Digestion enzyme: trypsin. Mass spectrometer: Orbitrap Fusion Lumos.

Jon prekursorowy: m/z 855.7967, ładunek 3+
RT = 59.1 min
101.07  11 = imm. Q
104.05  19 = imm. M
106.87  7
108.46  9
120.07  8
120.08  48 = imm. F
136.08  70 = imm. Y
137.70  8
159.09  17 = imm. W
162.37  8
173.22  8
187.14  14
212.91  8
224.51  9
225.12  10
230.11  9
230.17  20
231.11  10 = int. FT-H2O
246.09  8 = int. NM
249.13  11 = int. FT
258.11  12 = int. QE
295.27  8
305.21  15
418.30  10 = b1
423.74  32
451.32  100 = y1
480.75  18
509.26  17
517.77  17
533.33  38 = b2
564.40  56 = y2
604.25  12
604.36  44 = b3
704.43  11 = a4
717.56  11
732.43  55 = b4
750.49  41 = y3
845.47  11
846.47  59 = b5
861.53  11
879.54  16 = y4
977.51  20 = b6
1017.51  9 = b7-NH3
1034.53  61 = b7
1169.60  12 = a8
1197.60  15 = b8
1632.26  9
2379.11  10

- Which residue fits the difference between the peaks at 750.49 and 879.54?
  It works out to 129.05, which fits glutamate (E) (residue mass 129.04).

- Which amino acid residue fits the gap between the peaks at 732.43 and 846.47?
  Difference 114.04, in line with asparagine (N) (residue mass 114.04).

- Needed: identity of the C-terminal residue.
  Lysine, K.

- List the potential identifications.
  {"(+304.21)-LDAQNMGYFTLQEWLK(+304.21)": "confident"}

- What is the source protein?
  DCN1-like protein 4 (Dcun1d4, Q8CCA0), residues 148 to 163.

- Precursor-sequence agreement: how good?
  That is an error of +3.4 ppm, since the calculated m/z is 855.7938.